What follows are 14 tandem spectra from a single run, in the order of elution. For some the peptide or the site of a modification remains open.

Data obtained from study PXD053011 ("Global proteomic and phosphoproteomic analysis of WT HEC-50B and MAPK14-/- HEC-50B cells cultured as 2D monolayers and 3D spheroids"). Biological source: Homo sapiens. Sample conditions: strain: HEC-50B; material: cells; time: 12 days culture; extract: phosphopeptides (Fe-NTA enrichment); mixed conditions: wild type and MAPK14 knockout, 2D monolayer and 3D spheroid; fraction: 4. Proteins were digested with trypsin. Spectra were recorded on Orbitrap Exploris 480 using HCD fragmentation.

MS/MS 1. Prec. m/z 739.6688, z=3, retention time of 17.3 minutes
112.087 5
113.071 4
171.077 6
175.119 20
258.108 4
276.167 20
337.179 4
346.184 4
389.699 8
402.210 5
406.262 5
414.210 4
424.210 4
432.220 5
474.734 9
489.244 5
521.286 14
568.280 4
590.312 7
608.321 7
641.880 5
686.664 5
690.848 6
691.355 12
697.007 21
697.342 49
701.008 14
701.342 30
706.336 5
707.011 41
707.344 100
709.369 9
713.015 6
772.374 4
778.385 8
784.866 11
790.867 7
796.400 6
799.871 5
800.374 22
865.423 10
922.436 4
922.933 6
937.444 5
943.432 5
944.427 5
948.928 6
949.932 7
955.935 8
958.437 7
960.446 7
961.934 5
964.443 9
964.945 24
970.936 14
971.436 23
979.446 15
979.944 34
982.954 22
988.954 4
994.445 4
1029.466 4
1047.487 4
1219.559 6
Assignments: 175.119 is y1 +R, 276.167 is y2 +T, 406.262 is b1 +(+304.21)-T, 521.286 is b2 +D, 608.321 is b3 +S, 709.369 is b4 +T, 796.400 is b5 +S, 432.220 is y4-98, 489.244 is y9-98^2+, 568.280 is y11-98^2+, 799.871 is y16-98^2+, 590.312 is b3-18, 691.355 is b4-18, 778.385 is b5-18, 865.423 is b6-18, 922.436 is b16-98^2+, 707.011 is parent-98^3+, 112.087 is imm R-17, 707.344 is parent-98^3+ iso1, 922.933 is b16-98^2+ iso1
Proposed sequence: (+304.21)-TDSTSSTASSTSNRSS(+79.97)TR (confidence 65%) or (+304.21)-TDSTSSTASSTSNRS(+79.97)STR (confidence 20%)
The fragments leave the site open.
Species: Homo sapiens

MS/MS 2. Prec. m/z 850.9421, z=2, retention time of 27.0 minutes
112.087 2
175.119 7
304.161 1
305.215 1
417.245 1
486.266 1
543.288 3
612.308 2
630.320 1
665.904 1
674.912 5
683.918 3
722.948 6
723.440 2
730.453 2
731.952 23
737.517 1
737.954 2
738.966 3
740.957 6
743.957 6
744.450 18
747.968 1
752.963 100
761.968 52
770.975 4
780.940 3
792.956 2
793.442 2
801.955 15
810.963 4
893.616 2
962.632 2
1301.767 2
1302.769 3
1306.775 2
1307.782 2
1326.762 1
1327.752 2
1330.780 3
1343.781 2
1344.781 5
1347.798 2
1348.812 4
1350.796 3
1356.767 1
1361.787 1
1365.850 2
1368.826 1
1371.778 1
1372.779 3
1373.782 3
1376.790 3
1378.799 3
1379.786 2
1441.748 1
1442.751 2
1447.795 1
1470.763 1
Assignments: 175.119 is y1 +R, 304.161 is y2 +E, 417.245 is y3 +L, 737.517 is b1 +(+304.21)-K(+304.21), 893.616 is b2 +R, 486.266 is y4-98, 543.288 is y5-98, 962.632 is b3-98, 801.955 is parent-98^2+, 112.087 is imm R-17, 305.215 is intact tag
Proposed sequence: (+304.21)-K(+304.21)RS(+79.97)GS(+79.97)LER (confidence 90%)
Molecular formula: C53[13C]14H121N17[15N]4O25P2; Calculated mass: 1699.8669 Da; Cleavages seen: 5 of 7; Species: Homo sapiens

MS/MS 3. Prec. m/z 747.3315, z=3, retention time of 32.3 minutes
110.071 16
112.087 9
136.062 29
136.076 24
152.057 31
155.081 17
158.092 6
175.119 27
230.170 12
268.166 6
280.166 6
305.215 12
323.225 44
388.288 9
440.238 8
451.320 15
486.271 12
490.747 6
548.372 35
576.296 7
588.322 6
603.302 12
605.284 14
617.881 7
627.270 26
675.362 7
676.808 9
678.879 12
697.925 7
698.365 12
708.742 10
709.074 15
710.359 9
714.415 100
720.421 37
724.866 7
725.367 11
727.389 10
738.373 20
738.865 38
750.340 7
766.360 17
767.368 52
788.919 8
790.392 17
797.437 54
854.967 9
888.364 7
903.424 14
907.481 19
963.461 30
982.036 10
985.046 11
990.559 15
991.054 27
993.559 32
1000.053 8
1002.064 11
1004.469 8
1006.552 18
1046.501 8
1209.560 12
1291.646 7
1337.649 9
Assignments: 175.119 is y1 +R, 440.238 is y3 +HQ, 603.302 is y4 +Y, 766.360 is y5 +Y, 903.424 is y6 +H, 1004.469 is y7 +T, 676.808 is y10^2+ +YGQ, 888.364 is b5, 158.092 is y1-17, 576.296 is b3-98, 675.362 is b4-98, 790.392 is b5-98, 110.071 is imm H, 112.087 is imm R-17, 136.076 is imm Y, 305.215 is intact tag
Proposed sequence: (+304.21)-S(+79.97)DSVDYGQTHYYHQR (confidence 60%) or (+304.21)-SDS(+79.97)VDYGQTHYYHQR (confidence 35%)
The fragments leave the site open.
Species: Homo sapiens

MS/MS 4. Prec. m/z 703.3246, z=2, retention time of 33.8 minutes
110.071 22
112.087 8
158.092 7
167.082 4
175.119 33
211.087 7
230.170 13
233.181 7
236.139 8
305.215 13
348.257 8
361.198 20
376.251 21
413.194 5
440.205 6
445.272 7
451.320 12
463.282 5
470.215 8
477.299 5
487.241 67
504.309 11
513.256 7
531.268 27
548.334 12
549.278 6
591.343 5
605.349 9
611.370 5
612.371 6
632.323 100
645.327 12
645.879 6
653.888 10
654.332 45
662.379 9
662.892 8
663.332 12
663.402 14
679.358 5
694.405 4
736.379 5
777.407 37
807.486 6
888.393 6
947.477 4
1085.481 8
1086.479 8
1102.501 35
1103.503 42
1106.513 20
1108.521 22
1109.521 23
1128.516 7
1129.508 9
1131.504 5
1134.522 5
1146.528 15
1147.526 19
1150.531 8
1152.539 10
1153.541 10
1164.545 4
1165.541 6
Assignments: 175.119 is y1 +R, 361.198 is y2 +W, 376.251 is b1 +(+304.21)-A, 504.309 is b2 +Q, 591.343 is b3 +S, 662.379 is b4 +A, 777.407 is b5 +D, 158.092 is y1-17, 531.268 is y4-98, 947.477 is b7-98, 348.257 is a1, 654.332 is parent-98^2+, 112.087 is imm R-17, 305.215 is intact tag
Proposed sequence: (+304.21)-AQSADTS(+79.97)WR (confidence 90%) or (+304.21)-AQSADT(+79.97)SWR (confidence 10%)
The fragments leave the site open.
Molecular formula: C50[13C]7H90N15[15N]2O22P; Calculated mass: 1404.6359 Da; Cleavages seen: 7 of 8; Species: Homo sapiens

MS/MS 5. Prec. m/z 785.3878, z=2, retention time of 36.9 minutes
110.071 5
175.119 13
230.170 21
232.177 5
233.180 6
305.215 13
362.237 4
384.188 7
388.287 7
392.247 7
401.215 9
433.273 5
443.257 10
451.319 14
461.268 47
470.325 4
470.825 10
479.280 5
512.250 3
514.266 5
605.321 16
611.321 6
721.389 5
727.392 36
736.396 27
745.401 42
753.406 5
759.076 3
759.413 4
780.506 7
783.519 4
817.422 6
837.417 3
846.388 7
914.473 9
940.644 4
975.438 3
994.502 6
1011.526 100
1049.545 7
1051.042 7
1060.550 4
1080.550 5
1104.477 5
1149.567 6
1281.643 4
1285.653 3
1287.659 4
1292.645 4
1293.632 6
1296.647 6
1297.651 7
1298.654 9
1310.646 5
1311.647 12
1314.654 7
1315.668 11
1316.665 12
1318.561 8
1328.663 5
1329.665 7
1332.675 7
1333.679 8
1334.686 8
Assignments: 175.119 is y1 +R, 401.215 is y3 +PE, 817.422 is y7, 914.473 is y8 +P, 1011.526 is y9 +P, 392.247 is b1 +(+304.21)-S, 384.188 is y3-17, 994.502 is y9-17, 1080.550 is y10-98, 461.268 is b2-98, 736.396 is parent-98^2+, 512.250 is int. PPPGY, 514.266 is int. PPGYV, 611.321 is int. PPPGYV, 305.215 is intact tag
Proposed sequence: (+304.21)-SS(+79.97)PPPGYVPER (confidence 99%)
Molecular formula: C61[13C]7H106N15[15N]2O23P; Calculated mass: 1568.7561 Da; Cleavages seen: 6 of 10; Species: Homo sapiens

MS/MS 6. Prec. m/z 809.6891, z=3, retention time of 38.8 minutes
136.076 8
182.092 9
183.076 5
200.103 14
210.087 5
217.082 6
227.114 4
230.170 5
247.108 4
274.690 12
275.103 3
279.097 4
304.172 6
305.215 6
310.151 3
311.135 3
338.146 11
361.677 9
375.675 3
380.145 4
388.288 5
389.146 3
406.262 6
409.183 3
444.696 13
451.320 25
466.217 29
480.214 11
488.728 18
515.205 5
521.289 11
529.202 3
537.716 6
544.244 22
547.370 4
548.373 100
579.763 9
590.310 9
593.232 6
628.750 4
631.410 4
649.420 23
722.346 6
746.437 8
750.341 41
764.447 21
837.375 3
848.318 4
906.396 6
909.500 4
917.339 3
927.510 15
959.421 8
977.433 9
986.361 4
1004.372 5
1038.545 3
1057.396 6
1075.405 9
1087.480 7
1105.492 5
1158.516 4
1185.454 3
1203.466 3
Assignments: 451.320 is y1 +K(+304.21), 548.373 is y2 +P, 274.690 is y2^2+, 649.420 is y3 +T, 764.447 is y4 +D, 927.510 is y5 +Y, 406.262 is b1 +(+304.21)-T, 521.289 is b2 +D, 848.318 is b4 +S(+79.97)C(+57.02), 631.410 is y3-18, 746.437 is y4-18, 909.500 is y5-18, 1038.545 is y6-17, 590.310 is b3-98, 750.341 is b4-98, 837.375 is b5-98, 917.339 is b5-18, 1004.372 is b6-98, 1075.405 is b7-98, 1203.466 is b8-98, 200.103 is int. AQ, 217.082 is int. DT, 279.097 is int. YD, 380.145 is int. YDT, 136.076 is imm Y, 305.215 is intact tag
Proposed sequence: (+304.21)-TDS(+79.97)C(+57.02)SS(+79.97)AQAQYDTPK(+304.21) (confidence 85%) or (+304.21)-TDS(+79.97)C(+57.02)S(+79.97)SAQAQYDTPK(+304.21) (confidence 10%)
The fragments leave the site open.
Molecular formula: C82[13C]14H155N21[15N]4O41P2S; Calculated mass: 2426.0359 Da; Cleavages seen: 8 of 14; Species: Homo sapiens

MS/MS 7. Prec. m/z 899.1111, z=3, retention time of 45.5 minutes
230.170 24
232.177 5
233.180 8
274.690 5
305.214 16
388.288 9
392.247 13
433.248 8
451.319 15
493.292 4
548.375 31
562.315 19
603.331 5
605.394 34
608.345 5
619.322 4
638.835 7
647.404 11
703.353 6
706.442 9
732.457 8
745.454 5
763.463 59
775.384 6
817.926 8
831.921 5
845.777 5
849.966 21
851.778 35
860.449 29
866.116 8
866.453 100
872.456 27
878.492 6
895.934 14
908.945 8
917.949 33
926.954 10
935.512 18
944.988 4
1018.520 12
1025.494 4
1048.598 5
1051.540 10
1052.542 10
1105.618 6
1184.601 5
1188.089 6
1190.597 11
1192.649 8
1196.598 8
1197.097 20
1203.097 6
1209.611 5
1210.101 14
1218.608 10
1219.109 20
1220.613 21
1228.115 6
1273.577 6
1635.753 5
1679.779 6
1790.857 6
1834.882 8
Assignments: 451.319 is y1 +K(+304.21), 548.375 is y2 +P, 274.690 is y2^2+, 605.394 is y3 +G, 706.442 is y4 +T, 763.463 is y5 +G, 878.492 is y6 +D, 935.512 is y7 +G, 1048.598 is y8 +L, 1105.618 is y9 +G, 1192.649 is y10 +S, 944.988 is y16^2+, 1018.520 is y17^2+ +F, 392.247 is b1 +(+304.21)-S, 493.292 is b2 +T, 745.454 is y5-18, 562.315 is b3-98, 433.248 is b5-98^2+, 638.835 is b9-98^2+, 703.353 is b10-98^2+, 775.384 is b12-98^2+, 831.921 is b13-98^2+, 1834.882 is b15-98, 917.949 is b15-98^2+, 1025.494 is b18-98^2+, 866.453 is parent-98^3+, 305.214 is intact tag
Proposed sequence: (+304.21)-STS(+79.97)FRQGPEESGLGDGTGPK(+304.21) (confidence 98%)
Molecular formula: C99[13C]14H182N27[15N]4O42P; Calculated mass: 2694.3147 Da; Cleavages seen: 14 of 19; Species: Homo sapiens

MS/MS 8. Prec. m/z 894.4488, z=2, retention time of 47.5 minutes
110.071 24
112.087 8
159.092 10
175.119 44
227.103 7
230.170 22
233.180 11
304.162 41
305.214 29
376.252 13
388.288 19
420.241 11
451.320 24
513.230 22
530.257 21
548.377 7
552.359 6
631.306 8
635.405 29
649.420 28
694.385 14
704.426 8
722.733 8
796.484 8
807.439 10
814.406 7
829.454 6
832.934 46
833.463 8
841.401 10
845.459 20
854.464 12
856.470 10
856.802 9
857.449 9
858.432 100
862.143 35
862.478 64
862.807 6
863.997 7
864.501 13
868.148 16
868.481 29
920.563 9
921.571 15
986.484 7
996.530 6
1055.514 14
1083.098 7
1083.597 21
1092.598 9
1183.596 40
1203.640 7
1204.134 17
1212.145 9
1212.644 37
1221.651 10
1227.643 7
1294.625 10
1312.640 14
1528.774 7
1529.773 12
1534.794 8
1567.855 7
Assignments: 451.320 is y1 +K(+304.21), 635.405 is y3 +PS, 376.252 is b1 +(+304.21)-A, 694.385 is b4 +GFN, 857.449 is b5 +Y, 986.484 is b6 +E, 704.426 is y4-98, 833.463 is y5-98, 996.530 is y6-98, 1055.514 is b7-98, 829.454 is a5, 845.459 is parent-98^2+, 305.214 is intact tag
Proposed sequence: (+304.21)-AGFNYES(+79.97)PSK(+304.21) (confidence 90%)
Molecular formula: C65[13C]14H121N14[15N]4O26P; Calculated mass: 1786.8788 Da; Cleavages seen: 6 of 9; Species: Homo sapiens

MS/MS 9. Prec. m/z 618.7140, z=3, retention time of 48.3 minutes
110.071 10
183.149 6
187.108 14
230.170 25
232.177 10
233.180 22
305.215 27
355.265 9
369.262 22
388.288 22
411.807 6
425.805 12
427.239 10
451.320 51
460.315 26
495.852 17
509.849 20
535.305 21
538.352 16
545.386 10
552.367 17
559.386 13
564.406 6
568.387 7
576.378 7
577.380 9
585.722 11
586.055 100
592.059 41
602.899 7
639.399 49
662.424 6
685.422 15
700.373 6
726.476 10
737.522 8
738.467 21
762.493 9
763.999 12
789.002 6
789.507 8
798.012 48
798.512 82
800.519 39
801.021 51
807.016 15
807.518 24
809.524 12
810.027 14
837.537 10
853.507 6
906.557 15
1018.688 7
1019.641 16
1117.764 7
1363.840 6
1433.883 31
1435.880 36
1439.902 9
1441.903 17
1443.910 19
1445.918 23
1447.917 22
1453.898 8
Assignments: 451.320 is y1 +K(+304.21), 552.367 is y2 +T, 639.399 is y3 +S, 738.467 is y4 +V, 837.537 is y5 +V, 737.522 is b1 +(+304.21)-K(+304.21), 369.262 is b1^2+, 425.805 is b2^2+ +I, 906.557 is y6-98, 1019.641 is y7-98, 460.315 is b3-98^2+, 1018.688 is b4-98, 509.849 is b4-98^2+, 1117.764 is b5-98, 559.386 is b5-98^2+, 602.899 is b6-98^2+, 586.055 is parent-98^3+, 305.215 is intact tag
Proposed sequence: (+304.21)-K(+304.21)IS(+79.97)VVSTK(+304.21) (confidence 99%)
Molecular formula: C62[13C]21H148N13[15N]6O24P; Calculated mass: 1853.1209 Da; Cleavages seen: 7 of 7; Species: Homo sapiens

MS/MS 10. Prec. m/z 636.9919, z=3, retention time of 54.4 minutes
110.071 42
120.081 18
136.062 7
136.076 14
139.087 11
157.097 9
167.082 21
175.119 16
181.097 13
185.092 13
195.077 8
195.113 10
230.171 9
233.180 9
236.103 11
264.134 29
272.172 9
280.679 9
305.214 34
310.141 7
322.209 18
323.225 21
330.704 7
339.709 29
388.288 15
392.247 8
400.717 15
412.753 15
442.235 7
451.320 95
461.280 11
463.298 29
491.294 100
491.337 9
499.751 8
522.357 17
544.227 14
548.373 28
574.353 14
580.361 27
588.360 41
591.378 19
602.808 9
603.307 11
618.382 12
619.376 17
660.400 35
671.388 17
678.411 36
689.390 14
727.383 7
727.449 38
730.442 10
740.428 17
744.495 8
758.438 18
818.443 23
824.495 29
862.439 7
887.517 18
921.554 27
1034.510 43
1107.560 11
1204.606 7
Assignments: 451.320 is y1 +K(+304.21), 522.357 is y2 +A, 491.294 is b1 +(+304.21)-W, 689.390 is b3 +PT, 818.443 is b4 +E, 1034.510 is b6 +TD, 591.378 is y3-98, 678.411 is y4-98, 339.709 is y4-98^2+, 671.388 is b3-18, 463.298 is a1, 544.227 is int. PTETD, 305.214 is intact tag
Proposed sequence: (+304.21)-WPTETDVSS(+79.97)AK(+304.21) (confidence 95%)
Molecular formula: C69[13C]14H132N15[15N]4O29P; Calculated mass: 1907.9527 Da; Cleavages seen: 6 of 10; Species: Homo sapiens

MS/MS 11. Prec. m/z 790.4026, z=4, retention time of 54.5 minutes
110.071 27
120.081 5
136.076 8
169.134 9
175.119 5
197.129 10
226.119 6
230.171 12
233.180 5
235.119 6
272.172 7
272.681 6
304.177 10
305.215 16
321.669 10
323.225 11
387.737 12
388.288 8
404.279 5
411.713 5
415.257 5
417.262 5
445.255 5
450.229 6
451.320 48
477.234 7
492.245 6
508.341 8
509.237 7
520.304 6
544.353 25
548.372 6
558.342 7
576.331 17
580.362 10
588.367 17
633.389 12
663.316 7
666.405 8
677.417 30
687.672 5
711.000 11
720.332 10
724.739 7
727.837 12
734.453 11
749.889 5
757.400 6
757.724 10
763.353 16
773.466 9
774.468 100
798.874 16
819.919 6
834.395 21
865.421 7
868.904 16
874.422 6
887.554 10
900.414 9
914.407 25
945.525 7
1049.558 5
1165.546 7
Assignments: 451.320 is y1 +K(+304.21), 580.362 is y2 +E, 677.417 is y3 +P, 774.468 is y4 +P, 387.737 is y4^2+, 887.554 is y5 +L, 666.405 is y9^2+, 321.669 is b2^2+ +(+304.21)-RT(+79.97), 663.316 is b8^2+, 727.837 is b9^2+ +E, 763.353 is b10^2+ +A, 798.874 is b11^2+ +A, 834.395 is b12^2+ +A, 914.407 is b13^2+ +C(+57.02), 720.332 is b16^3+ +PPH, 544.353 is b2-98, 272.681 is b2-98^2+, 411.713 is b4-18^2+, 477.234 is b5-18^2+, 749.889 is b11-98^2+, 865.421 is b13-98^2+, 226.119 is int. PQ, 235.119 is int. PH, 445.255 is int. PPHI, 558.342 is int. PPHIL, 110.071 is imm H, 305.215 is intact tag
Proposed sequence: (+304.21)-RT(+79.97)PTMPQEEAAAC(+57.02)PPHILPPEK(+304.21) (confidence 98%)
Molecular formula: C123[13C]14H223N32[15N]4O42PS2; Calculated mass: 3157.5951 Da; Cleavages seen: 13 of 21; Species: Homo sapiens

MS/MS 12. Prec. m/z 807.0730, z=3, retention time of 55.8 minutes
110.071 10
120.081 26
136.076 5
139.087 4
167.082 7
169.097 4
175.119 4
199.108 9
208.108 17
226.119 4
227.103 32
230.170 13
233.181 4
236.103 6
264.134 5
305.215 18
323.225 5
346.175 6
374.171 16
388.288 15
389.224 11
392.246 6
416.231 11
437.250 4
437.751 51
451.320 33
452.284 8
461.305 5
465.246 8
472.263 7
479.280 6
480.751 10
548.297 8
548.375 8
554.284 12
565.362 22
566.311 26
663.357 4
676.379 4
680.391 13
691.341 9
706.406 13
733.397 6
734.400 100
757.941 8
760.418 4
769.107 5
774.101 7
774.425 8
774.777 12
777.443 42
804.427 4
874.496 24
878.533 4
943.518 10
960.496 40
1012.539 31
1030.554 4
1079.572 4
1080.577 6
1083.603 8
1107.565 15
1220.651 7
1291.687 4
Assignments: 451.320 is y1 +K(+304.21), 565.362 is y2 +N, 680.391 is y3 +D, 777.443 is y4 +P, 389.224 is y4^2+, 874.496 is y5 +P, 437.751 is y5^2+, 392.246 is b1 +(+304.21)-S, 479.280 is b2 +S, 566.311 is b3 +S, 663.357 is b4 +P, 734.400 is b5 +A, 960.496 is b7 +PE, 1107.565 is b8 +F, 1220.651 is b9 +L, 1291.687 is b10 +A, 760.418 is y4-17, 943.518 is y6-98, 472.263 is y6-98^2+, 1030.554 is y7-98, 548.297 is b3-18, 706.406 is a5, 1079.572 is a8, 169.097 is int. PA, 199.108 is int. PE-28, 227.103 is int. PE, 374.171 is int. PEF, 120.081 is imm F, 305.215 is intact tag
Proposed sequence: (+304.21)-SSSPAPEFLASS(+79.97)PPDNK(+304.21) (confidence 98%)
Molecular formula: C91[13C]14H166N21[15N]4O37P; Calculated mass: 2418.1965 Da; Cleavages seen: 14 of 16; Species: Homo sapiens

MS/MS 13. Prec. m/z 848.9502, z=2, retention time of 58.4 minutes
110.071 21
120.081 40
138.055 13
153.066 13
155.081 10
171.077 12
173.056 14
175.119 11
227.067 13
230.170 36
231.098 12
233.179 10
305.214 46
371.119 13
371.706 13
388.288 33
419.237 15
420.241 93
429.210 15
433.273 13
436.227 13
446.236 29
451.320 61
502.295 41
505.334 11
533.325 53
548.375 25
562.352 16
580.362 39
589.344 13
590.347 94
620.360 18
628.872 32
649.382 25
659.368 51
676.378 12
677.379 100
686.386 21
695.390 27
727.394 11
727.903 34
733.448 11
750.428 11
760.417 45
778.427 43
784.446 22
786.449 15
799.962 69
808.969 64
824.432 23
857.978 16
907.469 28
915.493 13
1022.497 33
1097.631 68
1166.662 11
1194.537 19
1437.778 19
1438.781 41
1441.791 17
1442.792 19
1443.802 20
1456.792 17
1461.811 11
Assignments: 175.119 is y1 +R, 446.236 is y4 +PSS, 786.449 is y7 +NLL, 1097.631 is y10 +PTL, 433.273 is b1 +(+304.21)-Q, 429.210 is y4-17, 1166.662 is y11-98, 502.295 is b2-98, 799.962 is parent-98^2+, 305.214 is intact tag
Proposed sequence: (+304.21)-QS(+79.97)PTLNLLPSSR (confidence 90%)
Molecular formula: C64[13C]7H123N18[15N]2O25P; Calculated mass: 1695.8881 Da; Cleavages seen: 5 of 11; Species: Homo sapiens

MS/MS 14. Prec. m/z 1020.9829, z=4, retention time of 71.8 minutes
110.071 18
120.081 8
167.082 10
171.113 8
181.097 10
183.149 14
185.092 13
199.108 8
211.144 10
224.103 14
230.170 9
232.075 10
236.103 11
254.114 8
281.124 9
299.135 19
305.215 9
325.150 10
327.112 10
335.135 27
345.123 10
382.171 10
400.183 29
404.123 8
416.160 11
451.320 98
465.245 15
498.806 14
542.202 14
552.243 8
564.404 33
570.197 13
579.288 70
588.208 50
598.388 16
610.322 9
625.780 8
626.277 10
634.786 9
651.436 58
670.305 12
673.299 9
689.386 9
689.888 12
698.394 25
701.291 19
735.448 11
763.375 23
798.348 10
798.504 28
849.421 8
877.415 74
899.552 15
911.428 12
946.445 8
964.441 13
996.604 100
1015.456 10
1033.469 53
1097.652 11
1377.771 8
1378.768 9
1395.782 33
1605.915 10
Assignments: 451.320 is y1 +K(+304.21), 564.404 is y2 +I, 651.436 is y3 +S, 798.504 is y4 +F, 899.552 is y5 +T, 996.604 is y6 +P, 498.806 is y6^2+, 1097.652 is y7 +T, 1395.782 is y10 +PSN, 698.394 is y10^2+, 1605.915 is y12 +PL, 465.245 is b1 +(+304.21)-C(+57.02), 579.288 is b2 +N, 763.375 is b4 +PS, 877.415 is b5 +N, 964.441 is b6 +S, 1377.771 is y10-18, 689.386 is y10-18^2+, 946.445 is b6-18, 1033.469 is b7-98, 849.421 is a5, 167.082 is int. PS-18, 171.113 is int. TP-28, 181.097 is int. TP-18, 183.149 is int. LP-28, 185.092 is int. PS, 199.108 is int. TP, 211.144 is int. LP, 232.075 is int. AC(+57.02), 281.124 is int. NPS-18, 299.135 is int. NPS, 327.112 is int. PSC(+57.02)-18, 345.123 is int. PSC(+57.02), 400.183 is int. PSNT, 404.123 is int. C(+57.02)AGD, 416.160 is int. C(+57.02)APS, 588.208 is int. PSC(+57.02)AGD, 610.322 is int. PLPSNT, 120.081 is imm F, 305.215 is intact tag, 689.888 is y10-18^2+ iso1, 1378.768 is y10-18 iso1
Proposed sequence: (+304.21)-C(+57.02)NPSNSS(+79.97)PSSAAC(+57.02)APSC(+57.02)AGDLPLPSNTPTFSIK(+304.21) (confidence 75%) or (+304.21)-C(+57.02)NPSNSSPSS(+79.97)AAC(+57.02)APSC(+57.02)AGDLPLPSNTPTFSIK(+304.21) (confidence 5%)
The fragments leave the site open.